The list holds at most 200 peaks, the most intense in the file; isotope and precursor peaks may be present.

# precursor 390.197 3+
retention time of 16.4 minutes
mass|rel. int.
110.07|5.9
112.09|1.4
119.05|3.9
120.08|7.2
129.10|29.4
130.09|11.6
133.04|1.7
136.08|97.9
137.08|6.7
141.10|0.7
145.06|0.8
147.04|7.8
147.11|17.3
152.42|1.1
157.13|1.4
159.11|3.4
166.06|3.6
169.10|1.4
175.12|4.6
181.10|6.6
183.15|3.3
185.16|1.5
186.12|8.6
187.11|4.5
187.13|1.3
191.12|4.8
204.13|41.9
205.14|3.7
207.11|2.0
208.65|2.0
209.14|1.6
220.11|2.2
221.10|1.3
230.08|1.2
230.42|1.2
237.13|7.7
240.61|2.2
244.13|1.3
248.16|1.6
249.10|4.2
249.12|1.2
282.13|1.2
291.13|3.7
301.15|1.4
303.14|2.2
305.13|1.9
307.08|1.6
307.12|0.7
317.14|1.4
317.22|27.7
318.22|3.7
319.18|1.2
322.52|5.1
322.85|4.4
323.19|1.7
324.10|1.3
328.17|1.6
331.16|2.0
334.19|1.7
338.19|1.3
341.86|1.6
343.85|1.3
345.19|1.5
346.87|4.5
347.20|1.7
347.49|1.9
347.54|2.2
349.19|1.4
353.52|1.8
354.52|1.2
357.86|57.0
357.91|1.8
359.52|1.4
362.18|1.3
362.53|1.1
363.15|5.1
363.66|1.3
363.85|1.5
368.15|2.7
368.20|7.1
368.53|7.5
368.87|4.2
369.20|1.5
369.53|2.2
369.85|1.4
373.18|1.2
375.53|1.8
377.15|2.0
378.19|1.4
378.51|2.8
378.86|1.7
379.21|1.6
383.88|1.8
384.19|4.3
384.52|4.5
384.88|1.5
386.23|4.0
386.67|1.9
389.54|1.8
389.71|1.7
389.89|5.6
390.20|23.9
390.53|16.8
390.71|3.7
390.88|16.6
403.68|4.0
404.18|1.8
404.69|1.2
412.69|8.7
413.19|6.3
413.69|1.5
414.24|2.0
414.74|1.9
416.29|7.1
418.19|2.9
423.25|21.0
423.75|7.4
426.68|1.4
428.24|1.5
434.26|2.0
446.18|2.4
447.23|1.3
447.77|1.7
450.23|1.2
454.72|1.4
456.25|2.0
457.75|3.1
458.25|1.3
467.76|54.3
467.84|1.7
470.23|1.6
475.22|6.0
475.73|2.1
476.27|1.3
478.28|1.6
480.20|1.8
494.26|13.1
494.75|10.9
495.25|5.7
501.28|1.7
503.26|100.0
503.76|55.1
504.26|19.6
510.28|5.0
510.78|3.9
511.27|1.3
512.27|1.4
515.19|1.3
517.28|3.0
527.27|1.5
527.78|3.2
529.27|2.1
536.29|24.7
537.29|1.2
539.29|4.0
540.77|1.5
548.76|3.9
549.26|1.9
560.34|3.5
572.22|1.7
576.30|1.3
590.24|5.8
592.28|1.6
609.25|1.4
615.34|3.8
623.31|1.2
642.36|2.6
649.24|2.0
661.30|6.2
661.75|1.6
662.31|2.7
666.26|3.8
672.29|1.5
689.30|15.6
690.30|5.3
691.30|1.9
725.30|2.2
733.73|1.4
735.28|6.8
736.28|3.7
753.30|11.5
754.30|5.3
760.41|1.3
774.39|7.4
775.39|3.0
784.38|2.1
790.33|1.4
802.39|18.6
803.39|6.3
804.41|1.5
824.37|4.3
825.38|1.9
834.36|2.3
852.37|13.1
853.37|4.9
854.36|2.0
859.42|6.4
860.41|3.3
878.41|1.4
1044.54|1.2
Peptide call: YC(cam)REGSVIGK - almost certain, 99%
Mods: carbamidomethylation on C2
Formula: C49H81N15O16S
Theoretical neutral mass: 1167.5706 Da
Observed mass: 1167.569 Da
Matched peaks: {"112.09": "imm. R-NH3", "129.10": "y1-H2O+", "130.09": "y1-NH3+", "133.04": "imm. C(cam)", "136.08": "imm. Y", "137.08": "imm. Y iso1", "145.06": "GS internal", "147.11": "y1+", "159.11": "y3++", "186.12": "y2-H2O+", "187.11": "y2-NH3+", "187.13": "y2-H2O+ iso1", "204.13": "y2+", "205.14": "y2+ iso1", "208.65": "y4++", "240.61": "b3++", "244.13": "GSV internal", "305.13": "b4++", "317.14": "C(cam)R internal", "317.22": "y3+", "318.22": "y3+ iso1", "324.10": "b2+", "345.19": "y7++", "368.15": "b6-H2O++", "377.15": "b6++", "384.19": "prec-H2O+++", "384.52": "prec-NH3+++", "390.20": "prec+++", "390.53": "prec+++ iso1", "414.24": "y8-H2O++", "414.74": "y8-H2O++ iso1", "416.29": "y4+", "423.25": "y8++", "423.75": "y8++ iso1", "426.68": "b7++", "446.18": "C(cam)RE internal", "480.20": "b3+", "494.26": "y9-H2O++", "503.26": "y9++", "503.76": "y9++ iso1", "504.26": "y9++ iso2", "560.34": "y6+", "609.25": "b4+", "649.24": "b5-NH3+", "666.26": "b5+", "725.30": "a6+", "735.28": "b6-H2O+", "753.30": "b6+", "754.30": "b6+ iso1", "824.37": "a7+", "825.38": "a7+ iso1", "834.36": "b7-H2O+", "852.37": "b7+", "853.37": "b7+ iso1"}

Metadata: Recorded for this sample: run type: standard. Fragmentation = HCD. The sample consists of synthetic peptides.